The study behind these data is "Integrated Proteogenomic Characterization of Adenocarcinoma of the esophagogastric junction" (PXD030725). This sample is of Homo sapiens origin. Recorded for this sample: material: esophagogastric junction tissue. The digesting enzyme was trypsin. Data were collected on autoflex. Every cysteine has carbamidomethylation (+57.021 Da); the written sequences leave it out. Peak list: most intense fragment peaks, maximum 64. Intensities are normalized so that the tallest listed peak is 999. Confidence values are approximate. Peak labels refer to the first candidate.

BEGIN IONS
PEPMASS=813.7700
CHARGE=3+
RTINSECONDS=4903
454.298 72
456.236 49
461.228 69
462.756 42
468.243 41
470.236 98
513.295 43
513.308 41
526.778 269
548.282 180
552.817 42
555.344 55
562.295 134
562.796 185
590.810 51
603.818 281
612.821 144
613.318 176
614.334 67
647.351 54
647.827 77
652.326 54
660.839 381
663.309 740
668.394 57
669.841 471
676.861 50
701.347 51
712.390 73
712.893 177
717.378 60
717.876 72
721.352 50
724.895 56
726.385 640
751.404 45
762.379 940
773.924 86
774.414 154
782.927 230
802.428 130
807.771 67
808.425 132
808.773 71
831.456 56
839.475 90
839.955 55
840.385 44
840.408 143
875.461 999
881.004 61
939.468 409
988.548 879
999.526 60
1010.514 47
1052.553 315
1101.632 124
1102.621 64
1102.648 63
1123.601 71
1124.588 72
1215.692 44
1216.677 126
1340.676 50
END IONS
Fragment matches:
| m/z | ion |
|---|---|
| 454.298 | int(NILL) |
| 461.228 | b8-18^2 |
| 470.236 | b8^2 |
| 526.778 | b9^2 |
| 548.282 | y4 |
| 562.295 | b10^2 |
| 562.796 | b10^2 M+1 |
| 603.818 | b11-18^2 |
| 612.821 | b11^2 |
| 613.318 | b11^2 M+1 |
| 660.839 | b12-18^2 |
| 663.309 | y5 |
| 669.841 | b12^2 |
| 717.378 | b13-18^2 |
| 717.876 | b13-17^2 |
| 721.352 | b6-18 |
| 726.385 | b13^2 |
| 762.379 | y6 |
| 773.924 | b14-18^2 |
| 774.414 | b14-17^2 |
| 782.927 | b14^2 |
| 807.771 | parent-18^3 |
| 839.475 | b15^2 |
| 840.408 | b7 |
| 875.461 | y7 |
| 939.468 | b8 |
| 988.548 | y8 |
| 1052.553 | b9 |
| 1101.632 | y9 |
| 1123.601 | b10 |
| 1124.588 | b20-17^2 |
Sequences that fit:
1. QLLHSCTVIATNILLVDEIMR [99%]
Elemental formula: C106H183N29O32S2
Error: -5.9 ppm
Bond coverage: 11 of 20
Observed mass: 2438.288 Da